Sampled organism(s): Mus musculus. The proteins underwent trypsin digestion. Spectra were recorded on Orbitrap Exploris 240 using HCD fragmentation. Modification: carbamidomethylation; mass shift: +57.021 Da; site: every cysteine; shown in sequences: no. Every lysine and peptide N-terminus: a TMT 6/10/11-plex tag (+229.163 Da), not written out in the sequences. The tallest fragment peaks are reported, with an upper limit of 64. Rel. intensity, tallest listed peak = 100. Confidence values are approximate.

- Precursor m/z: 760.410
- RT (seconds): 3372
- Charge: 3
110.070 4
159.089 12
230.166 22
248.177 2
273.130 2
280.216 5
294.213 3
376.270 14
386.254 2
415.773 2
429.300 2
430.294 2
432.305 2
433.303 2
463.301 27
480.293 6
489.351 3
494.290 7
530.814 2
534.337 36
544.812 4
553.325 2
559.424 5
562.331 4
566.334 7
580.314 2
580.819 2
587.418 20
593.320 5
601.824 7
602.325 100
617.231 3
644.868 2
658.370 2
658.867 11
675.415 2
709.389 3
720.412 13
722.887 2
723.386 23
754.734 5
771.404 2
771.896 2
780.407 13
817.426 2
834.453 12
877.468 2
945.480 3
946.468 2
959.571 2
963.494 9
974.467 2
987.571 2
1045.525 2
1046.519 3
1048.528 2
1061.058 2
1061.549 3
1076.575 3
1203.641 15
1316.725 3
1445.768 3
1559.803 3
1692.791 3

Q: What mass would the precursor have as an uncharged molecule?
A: The calculation (m/z − 1.00728) × 3 returns 2278.208 Da.

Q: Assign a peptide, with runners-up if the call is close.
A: KPSSETDIENWASK
Match probability: 0.99

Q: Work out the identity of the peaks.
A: Imm-W at 159.089, tag ion at 230.166, b(1)^2+ at 294.213, y(1) at 376.270, b(3)^2+ at 386.254, y(2) at 463.301, b(5)^2+ at 494.290, y(3) at 534.337, b(6)^2+ at 544.812, a(1) at 559.424, b(1) at 587.418, b(7)-H2O^2+ at 593.320, b(7)^2+ at 602.325, int. PSSETD at 617.231, b(8)^2+ at 658.867, y(4) at 720.412, b(9)^2+ at 723.386, precursor-NH3^3+ at 754.734, b(10)-H2O^2+ at 771.404, b(10)-NH3^2+ at 771.896, b(10)^2+ at 780.407, y(5)-NH3 at 817.426, y(5) at 834.453, y(6)-H2O at 945.480, y(6)-NH3 at 946.468, a(5) at 959.571, y(6) at 963.494, b(5) at 987.571, y(7) at 1076.575, b(7) at 1203.641, b(8) at 1316.725, b(9) at 1445.768, b(10) at 1559.803, y(13) at 1692.791

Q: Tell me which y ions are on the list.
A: y1, y2, y3, y4, y5, y6, y7 and y13.